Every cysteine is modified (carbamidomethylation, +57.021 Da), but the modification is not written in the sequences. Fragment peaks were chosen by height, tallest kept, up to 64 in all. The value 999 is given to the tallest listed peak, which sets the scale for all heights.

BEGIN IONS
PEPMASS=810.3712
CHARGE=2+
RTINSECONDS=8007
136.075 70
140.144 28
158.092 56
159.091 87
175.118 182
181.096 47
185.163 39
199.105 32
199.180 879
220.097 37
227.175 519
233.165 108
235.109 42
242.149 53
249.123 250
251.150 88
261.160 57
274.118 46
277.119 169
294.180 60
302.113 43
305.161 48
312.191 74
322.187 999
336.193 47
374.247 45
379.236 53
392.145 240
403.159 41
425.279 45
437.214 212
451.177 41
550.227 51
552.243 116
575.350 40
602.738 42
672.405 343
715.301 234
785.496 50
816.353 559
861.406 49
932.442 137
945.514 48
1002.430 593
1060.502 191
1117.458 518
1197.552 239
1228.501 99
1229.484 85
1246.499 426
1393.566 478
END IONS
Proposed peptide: LLFEDWTYDDFR - firm, 99%
Mods: none
Formula: C77H102N16O23
Intensity explained: 79%
Bond coverage: 10 of 11
From protein: Chitinase domain-containing protein 1 (CHID1, Q9BWS9)
Position in protein: 150-161
Observed mass: 1618.728 Da
Peak labels:
322.187 → y2
199.180 → a2
1002.430 → y7
816.353 → y6
227.175 → b2
1117.458 → y8
1393.566 → y10
1246.499 → y9
249.123 → internal-FE-CO
392.145 → internal-FED
715.301 → y5
437.214 → y3
175.118 → y1
277.119 → internal-FE
552.243 → y4
233.165 → internal-LF-CO
159.091 → imm. W
1229.484 → y9-NH3
136.075 → imm. Y
261.160 → internal-LF
158.092 → y1-NH3
550.227 → y8-H2O++
305.161 → y2-NH3
274.118 → internal-DW-CO
374.247 → b3
302.113 → internal-DW
403.159 → internal-DWT

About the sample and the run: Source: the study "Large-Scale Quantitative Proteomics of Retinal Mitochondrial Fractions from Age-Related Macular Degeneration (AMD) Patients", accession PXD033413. The sample material stems from Homo sapiens. Cleaved with trypsin. MS/MS acquired on Orbitrap Fusion Lumos.